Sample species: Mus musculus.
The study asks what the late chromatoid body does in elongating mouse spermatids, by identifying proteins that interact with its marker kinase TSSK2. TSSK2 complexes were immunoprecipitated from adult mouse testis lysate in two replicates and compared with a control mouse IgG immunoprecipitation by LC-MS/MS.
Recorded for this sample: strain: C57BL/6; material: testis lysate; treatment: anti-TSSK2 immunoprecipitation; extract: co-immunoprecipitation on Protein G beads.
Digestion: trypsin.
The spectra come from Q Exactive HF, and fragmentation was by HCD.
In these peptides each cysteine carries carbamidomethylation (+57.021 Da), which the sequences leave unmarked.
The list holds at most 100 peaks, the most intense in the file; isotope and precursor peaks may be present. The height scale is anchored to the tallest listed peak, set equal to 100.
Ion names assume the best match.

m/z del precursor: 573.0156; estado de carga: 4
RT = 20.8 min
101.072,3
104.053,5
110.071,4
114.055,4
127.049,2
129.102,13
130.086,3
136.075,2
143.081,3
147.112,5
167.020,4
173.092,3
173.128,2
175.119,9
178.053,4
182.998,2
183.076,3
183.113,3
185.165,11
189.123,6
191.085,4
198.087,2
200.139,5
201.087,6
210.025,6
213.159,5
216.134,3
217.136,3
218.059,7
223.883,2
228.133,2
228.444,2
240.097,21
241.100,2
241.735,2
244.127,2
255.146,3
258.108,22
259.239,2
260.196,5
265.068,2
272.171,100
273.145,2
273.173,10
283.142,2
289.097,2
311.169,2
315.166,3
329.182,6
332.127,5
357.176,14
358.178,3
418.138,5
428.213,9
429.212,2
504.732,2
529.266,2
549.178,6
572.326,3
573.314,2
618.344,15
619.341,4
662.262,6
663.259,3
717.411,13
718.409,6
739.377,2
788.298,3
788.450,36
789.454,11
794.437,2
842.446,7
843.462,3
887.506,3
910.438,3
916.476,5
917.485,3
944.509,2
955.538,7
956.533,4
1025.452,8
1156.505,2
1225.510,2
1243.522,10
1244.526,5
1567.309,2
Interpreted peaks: 175.12: y1+; 272.17: y2+; 739.38: y6+; 218.06: b2+; 289.10: b3+; 418.14: b4+; 549.18: b5+; 662.26: b6+; 255.15: y2-NH3+; 332.13: int. AEM; 428.21: int. SKDP; 101.07: Q immonium; 104.05: M immonium; 110.07: H immonium; 273.17: y2+ M+1; 429.21: int. SKDP M+1; 663.26: b6+ M+1
Shortlist:
1) GCAEMIISMDSNQIHSKDPR, 90%
Chemical formula: C92H153N29O33S3; Intensity explained: 33%; Backbone bonds with an ion: 8 of 19; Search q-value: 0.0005; Protein: 85/88 kDa calcium-independent phospholipase A2 (Pla2g6, P97819); Location: 266-285; Taxon: Mus musculus